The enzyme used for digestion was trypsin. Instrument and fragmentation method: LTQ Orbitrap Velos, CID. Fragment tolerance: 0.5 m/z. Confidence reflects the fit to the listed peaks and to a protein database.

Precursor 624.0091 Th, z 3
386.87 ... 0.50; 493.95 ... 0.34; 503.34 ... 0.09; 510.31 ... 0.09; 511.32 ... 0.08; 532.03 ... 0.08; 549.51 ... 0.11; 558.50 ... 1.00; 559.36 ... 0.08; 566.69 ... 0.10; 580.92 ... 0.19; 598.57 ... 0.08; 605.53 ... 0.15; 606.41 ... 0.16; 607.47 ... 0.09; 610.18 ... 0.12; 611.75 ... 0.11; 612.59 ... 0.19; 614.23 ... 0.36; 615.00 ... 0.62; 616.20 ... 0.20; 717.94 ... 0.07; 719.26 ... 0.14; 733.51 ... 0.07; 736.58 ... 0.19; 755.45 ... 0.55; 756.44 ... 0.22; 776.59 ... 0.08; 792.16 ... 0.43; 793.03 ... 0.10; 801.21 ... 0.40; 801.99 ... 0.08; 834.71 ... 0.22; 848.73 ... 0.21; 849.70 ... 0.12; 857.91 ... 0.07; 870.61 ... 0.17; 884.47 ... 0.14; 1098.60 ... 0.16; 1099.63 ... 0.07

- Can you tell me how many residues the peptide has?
  It has 15 residues.

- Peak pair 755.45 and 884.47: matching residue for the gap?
  A difference of 129.02 is observed; it matches glutamate (E), residue mass 129.04.

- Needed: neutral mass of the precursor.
  Using (m/z − 1.00728) × 3, the mass is 1869.005 Da.

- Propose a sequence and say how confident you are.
  #1 IRELQDEVDRLSQIR, 99%

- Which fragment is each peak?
  503.34 is y(4) | 386.87 is y(6)^2 | 493.95 is y(8)^2 | 558.50 is y(9)^2 | 736.58 is y(12)^2 | 801.21 is y(13)^2 | 755.45 is b(6) | 884.47 is b(7) | 1098.60 is b(9) | 792.16 is b(13)^2 | 848.73 is b(14)^2 | 598.57 is y(5)-H2O | 549.51 is y(9)-H2O^2 or b(9)^2 | 756.44 is b(6) iso1 | 1099.63 is b(9) iso1

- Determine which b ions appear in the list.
  b6, b7, b9, b13 and b14.

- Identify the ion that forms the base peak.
  The peak at m/z 558.50 is y(9)^2: the last 9 residues (EVDRLSQIR), charge 2+.

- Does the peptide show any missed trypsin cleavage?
  Missed cleavages: 2; C-terminal to R2 and R10.